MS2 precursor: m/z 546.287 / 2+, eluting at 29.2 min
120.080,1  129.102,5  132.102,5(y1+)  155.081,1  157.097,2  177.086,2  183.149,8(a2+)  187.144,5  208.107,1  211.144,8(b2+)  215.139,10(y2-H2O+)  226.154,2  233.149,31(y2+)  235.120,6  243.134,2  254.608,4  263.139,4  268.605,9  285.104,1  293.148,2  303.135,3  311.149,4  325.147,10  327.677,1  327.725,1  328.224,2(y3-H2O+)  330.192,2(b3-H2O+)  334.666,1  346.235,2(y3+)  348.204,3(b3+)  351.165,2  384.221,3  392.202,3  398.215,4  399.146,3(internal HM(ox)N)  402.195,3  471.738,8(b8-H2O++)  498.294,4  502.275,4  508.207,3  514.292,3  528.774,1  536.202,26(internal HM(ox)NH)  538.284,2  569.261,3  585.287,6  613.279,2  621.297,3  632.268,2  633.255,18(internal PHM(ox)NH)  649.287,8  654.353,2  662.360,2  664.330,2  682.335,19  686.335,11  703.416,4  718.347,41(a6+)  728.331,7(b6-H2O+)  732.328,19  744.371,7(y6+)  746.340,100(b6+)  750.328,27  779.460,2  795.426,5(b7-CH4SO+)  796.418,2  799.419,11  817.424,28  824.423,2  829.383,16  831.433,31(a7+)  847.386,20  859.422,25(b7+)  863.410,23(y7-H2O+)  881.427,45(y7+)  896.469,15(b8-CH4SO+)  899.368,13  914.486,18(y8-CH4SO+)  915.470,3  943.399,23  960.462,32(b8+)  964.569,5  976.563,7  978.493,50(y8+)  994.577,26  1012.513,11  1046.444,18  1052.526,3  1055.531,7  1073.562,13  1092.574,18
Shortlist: {"LPHM(ox)NHLTL": "near certain, 99%"}
Formula: C48H78N14O13S
Backbone bonds with an ion: 6 of 8
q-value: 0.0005
Order not shown by the fragments: M4-H6

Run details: Sample: Homo sapiens. The sample: strain: C1R.B*07:02; material: B-lymphoblastoid cells; genotype: transfected with HLA-B*07:02; treatment: uninfected; extract: HLA class I peptides immunopurified with W6/32 antibody; fraction: pool 2. Protease: none. Instrument used: Q Exactive.